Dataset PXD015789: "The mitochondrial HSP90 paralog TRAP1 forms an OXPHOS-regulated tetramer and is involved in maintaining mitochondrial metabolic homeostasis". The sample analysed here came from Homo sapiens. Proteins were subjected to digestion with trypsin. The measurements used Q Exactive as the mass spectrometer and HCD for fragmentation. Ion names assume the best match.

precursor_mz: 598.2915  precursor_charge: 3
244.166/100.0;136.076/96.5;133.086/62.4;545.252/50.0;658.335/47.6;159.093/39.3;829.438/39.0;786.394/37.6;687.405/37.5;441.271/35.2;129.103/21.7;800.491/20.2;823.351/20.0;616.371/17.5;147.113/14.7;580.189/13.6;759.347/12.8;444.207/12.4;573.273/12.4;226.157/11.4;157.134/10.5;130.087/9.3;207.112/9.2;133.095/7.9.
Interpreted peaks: 147.113 = y1 | 244.166 = y2 | 823.351 = y6 | 444.207 = b3 | 545.252 = b4 | 658.335 = b5 | 786.394 = b6 | 129.103 = y1-H2O | 130.087 = y1-NH3 | 226.157 = y2-H2O | 573.273 = y5-CH4SO | 759.347 = y6-CH4SO | 580.189 = internal-WM[Oxidation]MD | 159.093 = immonium W
Candidates:
- [Acetyl]-RMNTLQAIWM[Oxidation]MDPK [0.50]
- [Acetyl]-RMNTLQAIWMM[Oxidation]DPK [0.35]
Same sequence; the site is what is uncertain.
Taxon: Homo sapiens